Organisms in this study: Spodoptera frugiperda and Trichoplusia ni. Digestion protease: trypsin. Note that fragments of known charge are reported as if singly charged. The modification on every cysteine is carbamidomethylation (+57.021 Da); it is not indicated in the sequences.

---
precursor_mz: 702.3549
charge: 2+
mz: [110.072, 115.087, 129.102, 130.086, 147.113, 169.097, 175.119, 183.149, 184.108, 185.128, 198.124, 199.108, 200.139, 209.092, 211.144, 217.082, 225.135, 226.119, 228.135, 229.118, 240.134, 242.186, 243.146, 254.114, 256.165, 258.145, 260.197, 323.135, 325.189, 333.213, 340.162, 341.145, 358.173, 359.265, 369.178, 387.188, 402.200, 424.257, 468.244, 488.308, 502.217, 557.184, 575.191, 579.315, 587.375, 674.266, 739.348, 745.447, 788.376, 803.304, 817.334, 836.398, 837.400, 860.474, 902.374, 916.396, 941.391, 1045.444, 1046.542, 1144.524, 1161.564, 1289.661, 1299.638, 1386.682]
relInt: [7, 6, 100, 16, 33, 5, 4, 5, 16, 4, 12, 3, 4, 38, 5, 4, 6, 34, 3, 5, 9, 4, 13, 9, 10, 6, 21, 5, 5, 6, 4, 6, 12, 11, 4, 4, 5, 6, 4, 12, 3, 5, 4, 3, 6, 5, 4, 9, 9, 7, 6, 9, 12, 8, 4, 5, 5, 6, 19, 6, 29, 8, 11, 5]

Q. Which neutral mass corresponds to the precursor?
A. It comes to 1402.695 Da, via (m/z − 1.00728) × 2.

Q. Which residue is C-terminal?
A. That is lysine (K).

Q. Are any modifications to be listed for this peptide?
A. No modification to report.

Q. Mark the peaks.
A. 129.102 y1-18; 226.119 b2-17; 147.113 y1; 1161.564 y11; 260.197 y2; 1046.542 y10; 130.086 y1-17; 243.146 b2; 358.173 b3; 488.308 y4; 359.265 y3; 240.134 internal SAV-18; 745.447 y7; 860.474 y8; 1289.661 y12; 817.334 b8; 1045.444 b10; 341.145 b3-17; 258.145 internal SAV; 587.375 y5; 225.135 b2-18; 229.118 internal VE; 916.396 b9; 387.188 internal SAVE; 242.186 y2-18; 340.162 b3-18

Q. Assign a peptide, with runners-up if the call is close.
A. {"NKDGEDSAVEVLK": "99%"}

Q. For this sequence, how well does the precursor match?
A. The error is +0.9 ppm, given a calculated m/z of 702.3543.

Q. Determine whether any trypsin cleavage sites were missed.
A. The missed-cleavage count is 1, with no cut after K2.

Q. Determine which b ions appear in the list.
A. b2, b3, b8, b9 and b10.